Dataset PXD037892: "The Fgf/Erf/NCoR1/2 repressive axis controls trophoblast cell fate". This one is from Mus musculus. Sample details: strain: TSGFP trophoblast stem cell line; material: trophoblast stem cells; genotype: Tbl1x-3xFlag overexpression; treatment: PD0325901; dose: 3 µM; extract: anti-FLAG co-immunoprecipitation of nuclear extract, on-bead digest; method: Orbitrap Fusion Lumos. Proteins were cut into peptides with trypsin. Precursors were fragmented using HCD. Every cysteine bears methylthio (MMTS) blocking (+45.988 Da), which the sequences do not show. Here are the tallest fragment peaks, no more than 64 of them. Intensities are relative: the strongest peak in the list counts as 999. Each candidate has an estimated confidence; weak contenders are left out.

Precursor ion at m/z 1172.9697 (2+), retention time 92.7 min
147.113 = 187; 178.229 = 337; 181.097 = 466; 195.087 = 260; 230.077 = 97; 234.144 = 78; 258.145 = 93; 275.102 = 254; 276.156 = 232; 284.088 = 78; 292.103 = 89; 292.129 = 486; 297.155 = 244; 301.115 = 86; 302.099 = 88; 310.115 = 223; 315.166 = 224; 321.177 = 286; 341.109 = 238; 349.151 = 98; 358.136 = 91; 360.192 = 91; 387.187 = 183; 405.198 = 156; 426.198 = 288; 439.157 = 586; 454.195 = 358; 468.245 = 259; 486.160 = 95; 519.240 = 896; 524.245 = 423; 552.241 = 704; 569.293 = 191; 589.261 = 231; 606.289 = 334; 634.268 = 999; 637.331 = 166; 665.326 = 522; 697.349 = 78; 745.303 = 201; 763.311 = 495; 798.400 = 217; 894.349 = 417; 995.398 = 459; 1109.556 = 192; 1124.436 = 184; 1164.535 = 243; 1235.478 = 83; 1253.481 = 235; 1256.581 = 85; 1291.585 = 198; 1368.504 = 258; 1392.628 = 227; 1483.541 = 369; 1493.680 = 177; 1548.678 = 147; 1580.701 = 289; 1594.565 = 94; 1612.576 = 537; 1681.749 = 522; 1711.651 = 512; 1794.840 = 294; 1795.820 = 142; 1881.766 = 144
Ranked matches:
- YQGDGIVEDDEETMEN[Deamidated]NEEK [95%]
Modifications: deamidation on N16; Elemental formula: C94H141N23O45S; Calculated mass: 2343.9173 Da; Bonds covered: 16 of 19; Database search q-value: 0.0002; Source protein: Bcl-2-associated transcription factor 1 (Bclaf1, Q8K019); Position in protein: 891-910; Species: Mus musculus; Measured neutral mass: 2343.925 Da
What each peak is: {"y1": 147.113, "int. N[Deamidated]N": 230.077, "y2-H2O": 258.145, "b2-NH3": 275.102, "y2": 276.156, "b2": 292.129, "int. QGD": 301.115, "b3": 349.151, "int. QGDG": 358.136, "y3-H2O": 387.187, "y3": 405.198, "y4": 519.240, "y5": 634.268, "y6-H2O": 745.303, "y6": 763.311, "y7": 894.349, "y8": 995.398, "y9": 1124.436, "y10-H2O": 1235.478, "y10": 1253.481, "y11": 1368.504, "y12": 1483.541, "y13-H2O": 1594.565, "y13": 1612.576, "b15": 1711.651, "y16": 1881.766}